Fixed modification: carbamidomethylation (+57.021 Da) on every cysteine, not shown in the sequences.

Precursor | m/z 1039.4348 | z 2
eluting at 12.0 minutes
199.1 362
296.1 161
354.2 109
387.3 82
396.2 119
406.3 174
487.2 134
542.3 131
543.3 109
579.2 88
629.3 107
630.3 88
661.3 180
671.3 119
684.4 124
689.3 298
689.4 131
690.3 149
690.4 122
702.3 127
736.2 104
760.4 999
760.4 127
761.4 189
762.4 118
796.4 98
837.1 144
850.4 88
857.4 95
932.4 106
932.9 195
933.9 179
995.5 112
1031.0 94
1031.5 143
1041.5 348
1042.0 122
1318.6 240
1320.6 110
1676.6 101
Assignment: IDEEMAAPSSDGNAGDDN[Deamidated]LR (confidence 0.65)
Measured neutral mass: 2076.855 Da
Annotated peaks: 690.3 = y6+; 761.4 = y7+; 932.4 = y9+; 1318.6 = y13+; 796.4 = y16++; 487.2 = b4+; 689.3 = b6+; 760.4 = b7+; 857.4 = b8+; 1031.5 = b10+; 671.3 = b6-H2O+; 661.3 = a6+; 762.4 = y7+ M+1

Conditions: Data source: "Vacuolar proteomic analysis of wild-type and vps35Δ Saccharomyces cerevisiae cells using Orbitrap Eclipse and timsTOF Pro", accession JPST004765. Derived from Saccharomyces cerevisiae. Conditions of this sample: strain: BY4741; material: isolated vacuoles; genotype: vps35 deletion; time: stationary phase. The sample was digested using trypsin. The fragment scans are low resolution (about ±0.5 m/z).